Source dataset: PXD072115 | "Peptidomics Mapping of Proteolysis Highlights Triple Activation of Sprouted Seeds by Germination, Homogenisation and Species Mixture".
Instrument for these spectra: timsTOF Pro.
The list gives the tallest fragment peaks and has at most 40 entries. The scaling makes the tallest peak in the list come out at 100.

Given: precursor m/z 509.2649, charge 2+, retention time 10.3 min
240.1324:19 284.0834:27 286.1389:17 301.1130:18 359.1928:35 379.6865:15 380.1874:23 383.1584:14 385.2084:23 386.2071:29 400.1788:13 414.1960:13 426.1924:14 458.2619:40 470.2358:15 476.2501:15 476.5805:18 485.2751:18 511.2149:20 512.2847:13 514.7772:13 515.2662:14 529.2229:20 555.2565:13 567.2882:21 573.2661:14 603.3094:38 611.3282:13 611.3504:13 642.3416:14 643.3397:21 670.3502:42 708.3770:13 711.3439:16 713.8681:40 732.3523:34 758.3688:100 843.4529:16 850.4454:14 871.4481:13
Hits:
1) TKEVGQDIQ, probability 98%
Monoisotopic mass: 1016.5138 Da
Error: +1.4 ppm
Intensity explained: 33%
Cleavages seen: 5 of 8
Neutral mass: 1016.515 Da
Peptide ends: one end was not made by the enzyme
Stretches of unproven order: T1-E3, G5-Q6
Ions assigned:
- int EVG, 286.1389
- int GQD, 301.1130
- b3, 359.1928
- b7++, 379.6865
- int EVGQ, 414.1960
- b4, 458.2619
- b6, 643.3397
- b7, 758.3688
- a8, 843.4529
- b8, 871.4481